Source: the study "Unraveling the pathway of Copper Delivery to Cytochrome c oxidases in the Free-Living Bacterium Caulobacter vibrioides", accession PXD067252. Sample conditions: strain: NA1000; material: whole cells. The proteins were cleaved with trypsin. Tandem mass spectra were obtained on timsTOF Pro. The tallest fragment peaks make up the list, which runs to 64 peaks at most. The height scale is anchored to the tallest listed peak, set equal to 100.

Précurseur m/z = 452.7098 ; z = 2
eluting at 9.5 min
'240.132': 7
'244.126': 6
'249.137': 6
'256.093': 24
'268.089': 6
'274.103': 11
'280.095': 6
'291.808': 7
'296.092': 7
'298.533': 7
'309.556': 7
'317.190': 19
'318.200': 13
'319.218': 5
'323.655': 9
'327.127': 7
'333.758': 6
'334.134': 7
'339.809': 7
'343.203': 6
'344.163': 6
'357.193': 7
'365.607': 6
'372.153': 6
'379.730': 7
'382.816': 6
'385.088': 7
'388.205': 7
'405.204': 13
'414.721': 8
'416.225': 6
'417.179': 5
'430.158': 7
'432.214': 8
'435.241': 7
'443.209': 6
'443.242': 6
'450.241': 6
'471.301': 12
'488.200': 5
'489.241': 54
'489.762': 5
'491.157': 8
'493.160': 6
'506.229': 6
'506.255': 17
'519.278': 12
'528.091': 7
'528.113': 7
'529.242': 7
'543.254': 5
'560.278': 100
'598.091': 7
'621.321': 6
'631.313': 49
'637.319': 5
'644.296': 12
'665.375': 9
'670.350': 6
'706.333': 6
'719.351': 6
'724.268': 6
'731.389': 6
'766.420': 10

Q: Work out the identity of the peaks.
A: y3 +AAR (317.190), y4 +D (432.214), y5 +G (489.241), y6 +A (560.278), y7 +A (631.313), b3 +GDT (274.103), y6-17 (543.254), b3-18 (256.093), b4-18 (327.127)

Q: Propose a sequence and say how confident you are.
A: GDTAAGDAAR (99%)

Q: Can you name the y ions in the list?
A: y3, y4, y5, y6 and y7.

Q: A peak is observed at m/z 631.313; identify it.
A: Peak at m/z 631.313, assigned y7: the last 7 residues (AAGDAAR), charge 1+.